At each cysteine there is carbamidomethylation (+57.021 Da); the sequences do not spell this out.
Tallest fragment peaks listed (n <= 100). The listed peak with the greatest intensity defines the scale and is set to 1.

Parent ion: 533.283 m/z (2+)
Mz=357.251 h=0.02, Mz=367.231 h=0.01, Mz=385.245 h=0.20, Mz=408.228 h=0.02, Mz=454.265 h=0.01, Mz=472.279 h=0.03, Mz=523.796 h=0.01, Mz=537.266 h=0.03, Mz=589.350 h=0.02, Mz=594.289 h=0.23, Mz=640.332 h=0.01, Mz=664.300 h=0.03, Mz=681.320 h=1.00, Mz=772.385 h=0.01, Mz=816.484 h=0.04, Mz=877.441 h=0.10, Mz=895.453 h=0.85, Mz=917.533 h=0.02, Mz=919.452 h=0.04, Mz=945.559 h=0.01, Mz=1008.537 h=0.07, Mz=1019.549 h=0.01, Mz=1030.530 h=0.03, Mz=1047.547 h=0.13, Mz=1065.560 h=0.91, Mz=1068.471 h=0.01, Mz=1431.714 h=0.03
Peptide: GLK[hydroxyisobutyryl]SGENFK
How sure: fairly high
Formula: C47H76N12O16
Intensity explained: 92%
Protein match: Electron transfer flavoprotein subunit alpha, mitochondrial (Etfa, Q99LC5)
Position in protein: 224-232
Observed mass: 1064.551 Da
Explained peaks: a3 = 357.251; b3-18 = 367.231; b3 = 385.245; y3 = 408.228; b4-18 = 454.265; b4 = 472.279; y4 = 537.266; y5 = 594.289; b6-18 = 640.332; y6-17 = 664.300; y6 = 681.320; b7 = 772.385; y7-18 = 877.441; y7 = 895.453; b8 = 919.452; y8 = 1008.537; precursor = 1065.560

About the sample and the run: The sample derives from Mus musculus. Recorded for this sample: material: kidney. Enzyme used for proteolysis: trypsin. The peptides were measured on timsTOF Pro. These are deconvoluted peaks, so an ion of higher charge, the precursor included, can appear at its 1+ m/z.